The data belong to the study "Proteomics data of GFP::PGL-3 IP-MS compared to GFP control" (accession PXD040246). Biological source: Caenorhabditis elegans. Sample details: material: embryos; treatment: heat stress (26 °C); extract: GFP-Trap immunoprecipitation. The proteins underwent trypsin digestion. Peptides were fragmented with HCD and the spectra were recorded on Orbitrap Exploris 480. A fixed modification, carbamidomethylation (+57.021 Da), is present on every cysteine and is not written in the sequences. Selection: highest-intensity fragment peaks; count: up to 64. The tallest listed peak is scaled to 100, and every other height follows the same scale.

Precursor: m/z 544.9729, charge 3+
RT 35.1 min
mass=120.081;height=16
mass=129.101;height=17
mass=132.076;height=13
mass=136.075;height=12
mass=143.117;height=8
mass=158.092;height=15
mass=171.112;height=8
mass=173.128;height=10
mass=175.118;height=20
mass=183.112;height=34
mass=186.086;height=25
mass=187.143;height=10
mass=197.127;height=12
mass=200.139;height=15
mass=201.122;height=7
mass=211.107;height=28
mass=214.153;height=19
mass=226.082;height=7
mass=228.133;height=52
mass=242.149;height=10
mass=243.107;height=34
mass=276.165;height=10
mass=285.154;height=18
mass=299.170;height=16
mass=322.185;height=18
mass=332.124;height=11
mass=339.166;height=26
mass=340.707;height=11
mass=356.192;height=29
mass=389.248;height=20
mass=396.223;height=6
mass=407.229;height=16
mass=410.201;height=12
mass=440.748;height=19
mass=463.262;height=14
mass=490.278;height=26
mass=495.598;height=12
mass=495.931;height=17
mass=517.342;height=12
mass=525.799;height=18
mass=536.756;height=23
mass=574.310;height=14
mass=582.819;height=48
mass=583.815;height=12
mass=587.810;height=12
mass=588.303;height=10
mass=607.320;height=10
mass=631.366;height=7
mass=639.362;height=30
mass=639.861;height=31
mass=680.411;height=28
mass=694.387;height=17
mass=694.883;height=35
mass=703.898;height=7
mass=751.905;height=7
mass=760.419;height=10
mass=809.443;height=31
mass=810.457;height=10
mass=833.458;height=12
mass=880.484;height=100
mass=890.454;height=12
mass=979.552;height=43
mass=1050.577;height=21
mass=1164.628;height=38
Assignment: LNQINAVAEYKLTR
Estimated confidence: 99%
Mods: none | Formula: C72H121N21O22 | Theoretical neutral mass: 1631.8995 Da | Cleavages seen: 13 of 13 | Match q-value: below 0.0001 | Order taken from the database: none
Interpreted peaks:
mass=120.081;height=16 (n/a)
mass=129.101;height=17 (n/a)
mass=132.076;height=13 (n/a)
mass=136.075;height=12 (imm(Y))
mass=143.117;height=8 (AV-28 internal)
mass=158.092;height=15 (y(1)-17)
mass=171.112;height=8 (AV internal)
mass=173.128;height=10 (n/a)
mass=175.118;height=20 (y(1))
mass=183.112;height=34 (n/a)
mass=186.086;height=25 (NA internal)
mass=187.143;height=10 (n/a)
mass=197.127;height=12 (n/a)
mass=200.139;height=15 (a(2))
mass=201.122;height=7 (n/a)
mass=211.107;height=28 (b(2)-17)
mass=214.153;height=19 (QI-28 internal)
mass=226.082;height=7 (n/a)
mass=228.133;height=52 (b(2))
mass=242.149;height=10 (QI internal)
mass=243.107;height=34 (NQ internal)
mass=276.165;height=10 (y(2))
mass=285.154;height=18 (NAV internal)
mass=299.170;height=16 (INA internal)
mass=322.185;height=18 (n/a)
mass=332.124;height=11 (n/a)
mass=339.166;height=26 (b(3)-17)
mass=340.707;height=11 (y(5)^2)
mass=356.192;height=29 (b(3))
mass=389.248;height=20 (y(3))
mass=396.223;height=6 (y(6)-18^2)
mass=407.229;height=16 (n/a)
mass=410.201;height=12 (n/a)
mass=440.748;height=19 (y(7)^2)
mass=463.262;height=14 (n/a)
mass=490.278;height=26 (y(8)^2)
mass=495.598;height=12 (n/a)
mass=495.931;height=17 (n/a)
mass=517.342;height=12 (y(4))
mass=525.799;height=18 (y(9)^2)
mass=536.756;height=23 (n/a)
mass=574.310;height=14 (y(10)-17^2)
mass=582.819;height=48 (y(10)^2)
mass=583.815;height=12 (n/a)
mass=587.810;height=12 (n/a)
mass=588.303;height=10 (n/a)
mass=607.320;height=10 (n/a)
mass=631.366;height=7 (n/a)
mass=639.362;height=30 (y(11)^2)
mass=639.861;height=31 (y(11)^2 iso1)
mass=680.411;height=28 (y(5))
mass=694.387;height=17 (y(12)-18^2)
mass=694.883;height=35 (y(12)-17^2)
mass=703.898;height=7 (n/a)
mass=751.905;height=7 (y(13)-17^2)
mass=760.419;height=10 (y(13)^2)
mass=809.443;height=31 (y(6))
mass=810.457;height=10 (n/a)
mass=833.458;height=12 (n/a)
mass=880.484;height=100 (y(7))
mass=890.454;height=12 (n/a)
mass=979.552;height=43 (y(8))
mass=1050.577;height=21 (y(9))
mass=1164.628;height=38 (y(10))